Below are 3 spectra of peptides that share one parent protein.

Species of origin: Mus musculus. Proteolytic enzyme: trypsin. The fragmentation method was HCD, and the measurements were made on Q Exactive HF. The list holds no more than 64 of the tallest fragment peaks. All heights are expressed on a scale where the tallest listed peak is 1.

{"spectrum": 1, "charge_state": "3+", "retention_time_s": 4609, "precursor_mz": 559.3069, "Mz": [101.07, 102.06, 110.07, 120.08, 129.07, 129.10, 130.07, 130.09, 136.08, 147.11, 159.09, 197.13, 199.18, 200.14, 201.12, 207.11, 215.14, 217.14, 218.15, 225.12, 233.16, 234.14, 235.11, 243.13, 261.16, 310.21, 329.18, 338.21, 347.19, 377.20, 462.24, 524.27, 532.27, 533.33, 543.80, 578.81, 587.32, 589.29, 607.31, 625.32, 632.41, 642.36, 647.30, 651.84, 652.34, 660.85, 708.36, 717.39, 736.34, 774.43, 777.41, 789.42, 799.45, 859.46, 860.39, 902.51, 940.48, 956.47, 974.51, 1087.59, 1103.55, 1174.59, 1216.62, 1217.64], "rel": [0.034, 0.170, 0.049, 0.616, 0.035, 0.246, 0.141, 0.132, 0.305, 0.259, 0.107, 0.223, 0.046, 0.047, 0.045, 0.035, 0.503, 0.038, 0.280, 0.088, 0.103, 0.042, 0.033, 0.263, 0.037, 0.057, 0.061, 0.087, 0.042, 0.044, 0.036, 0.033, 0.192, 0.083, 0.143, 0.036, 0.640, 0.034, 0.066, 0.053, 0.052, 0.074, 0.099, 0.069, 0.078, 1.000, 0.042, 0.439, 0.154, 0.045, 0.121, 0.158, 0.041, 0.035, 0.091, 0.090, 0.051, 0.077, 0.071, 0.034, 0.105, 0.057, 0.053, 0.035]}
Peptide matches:
  ELIFSARVLDGQEAK	99%
Peak identities:
101.07 Q immonium
102.06 a1
120.08 F immonium
129.10 y1-H2O
130.09 y1-NH3
147.11 y1
200.14 y2-H2O
201.12 y2-NH3
207.11 int. FS-CO
215.14 a2
218.15 y2
225.12 b2-H2O
233.16 int. IF-CO
235.11 int. FS
243.13 b2
261.16 int. IF
329.18 y3-H2O
338.21 b3-H2O
347.19 y3
532.27 y5
543.80 y10++
578.81 y11-NH3++
587.32 y11++
647.30 y6
651.84 y12-H2O++
652.34 y12-NH3++
660.85 y12++
717.39 y13++
799.45 b7-H2O
859.46 y8

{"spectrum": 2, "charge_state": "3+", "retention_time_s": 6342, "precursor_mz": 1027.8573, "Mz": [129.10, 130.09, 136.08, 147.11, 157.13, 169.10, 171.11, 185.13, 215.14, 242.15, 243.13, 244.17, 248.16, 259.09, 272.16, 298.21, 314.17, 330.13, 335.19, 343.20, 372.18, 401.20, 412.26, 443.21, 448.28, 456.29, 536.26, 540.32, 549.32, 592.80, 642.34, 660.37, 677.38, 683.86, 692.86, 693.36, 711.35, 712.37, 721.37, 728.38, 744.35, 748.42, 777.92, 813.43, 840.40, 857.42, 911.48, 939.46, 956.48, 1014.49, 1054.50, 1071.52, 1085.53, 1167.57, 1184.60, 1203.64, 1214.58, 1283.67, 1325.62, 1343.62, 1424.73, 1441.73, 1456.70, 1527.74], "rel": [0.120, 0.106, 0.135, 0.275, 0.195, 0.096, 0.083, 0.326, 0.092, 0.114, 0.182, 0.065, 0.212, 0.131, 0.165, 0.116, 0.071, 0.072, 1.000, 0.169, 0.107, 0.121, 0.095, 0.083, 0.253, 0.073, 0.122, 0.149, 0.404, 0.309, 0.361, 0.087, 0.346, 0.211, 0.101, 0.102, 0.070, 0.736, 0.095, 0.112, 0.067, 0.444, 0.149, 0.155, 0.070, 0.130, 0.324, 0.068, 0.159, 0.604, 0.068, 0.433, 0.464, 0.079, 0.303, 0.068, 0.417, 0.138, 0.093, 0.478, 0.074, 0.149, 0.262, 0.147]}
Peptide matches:
  LAINQGMEVDLVTGLAIEEACYAQTISTK	99%
Peak identities:
129.10 y1-H2O
130.09 y1-NH3
136.08 Y immonium
147.11 y1
157.13 a2
171.11 int. GL
185.13 b2
215.14 int. TI
242.15 int. GLA
243.13 int. IE
248.16 y2
259.09 int. EE
272.16 int. TGL
298.21 b3
314.17 int. AIE
330.13 int. EEA
335.19 y3
343.20 int. QTI
372.18 int. IEE
412.26 b4
443.21 int. AIEE
448.28 y4
540.32 b5
549.32 y5
677.38 y6
711.35 b7-NH3
728.38 b7
748.42 y7
840.40 b8-NH3
857.42 b8
911.48 y8
939.46 b9-NH3
956.48 b9
1014.49 y9
1054.50 b10-NH3
1071.52 b10
1085.53 y10
1167.57 b11-NH3
1184.60 b11
1214.58 y11
1283.67 b12
1325.62 y12-H2O
1343.62 y12
1441.73 b14
1456.70 y13
1527.74 y14

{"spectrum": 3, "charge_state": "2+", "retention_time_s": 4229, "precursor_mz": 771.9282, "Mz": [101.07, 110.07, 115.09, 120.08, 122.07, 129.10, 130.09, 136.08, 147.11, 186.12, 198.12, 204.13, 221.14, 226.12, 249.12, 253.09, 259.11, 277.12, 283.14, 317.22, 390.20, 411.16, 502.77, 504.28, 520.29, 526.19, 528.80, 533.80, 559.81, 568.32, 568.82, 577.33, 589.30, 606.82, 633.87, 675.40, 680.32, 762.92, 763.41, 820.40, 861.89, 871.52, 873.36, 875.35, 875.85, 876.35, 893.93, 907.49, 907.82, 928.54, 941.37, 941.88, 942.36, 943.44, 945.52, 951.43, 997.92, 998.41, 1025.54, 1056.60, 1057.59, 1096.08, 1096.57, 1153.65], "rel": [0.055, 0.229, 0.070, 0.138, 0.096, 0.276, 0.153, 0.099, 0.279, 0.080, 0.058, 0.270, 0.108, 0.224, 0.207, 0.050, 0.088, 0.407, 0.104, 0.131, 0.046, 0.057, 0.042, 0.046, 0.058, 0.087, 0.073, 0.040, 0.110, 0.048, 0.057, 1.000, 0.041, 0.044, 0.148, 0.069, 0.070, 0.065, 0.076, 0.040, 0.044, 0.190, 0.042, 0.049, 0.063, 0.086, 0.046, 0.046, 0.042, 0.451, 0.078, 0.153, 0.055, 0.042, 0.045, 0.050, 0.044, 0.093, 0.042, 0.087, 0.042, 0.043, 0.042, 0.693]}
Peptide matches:
  EFLPQGPVAMRVAK	99%
Peak identities:
101.07 Q immonium
120.08 F immonium
129.10 y1-H2O
130.09 y1-NH3
147.11 y1
198.12 int. PQ-CO
226.12 int. PQ
249.12 a2
259.11 b2-H2O
277.12 b2
283.14 int. PQG
317.22 y3
390.20 b3
520.29 y10-NH3++
528.80 y10++
568.82 y11-NH3++
577.33 y11++
633.87 y12++
675.40 y6
762.92 prec-H2O++
763.41 prec-NH3++
871.52 y8
928.54 y9
1056.60 y10
1153.65 y11

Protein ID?
Methylglutaconyl-CoA hydratase, mitochondrial (Auh, Q9JLZ3).

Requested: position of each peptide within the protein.
ELIFSARVLDGQEAK (210-224), EFLPQGPVAMRVAK (252-265), LAINQGMEVDLVTGLAIEEACYAQTISTK (266-294).

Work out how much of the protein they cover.
18% (58 of 314 residues).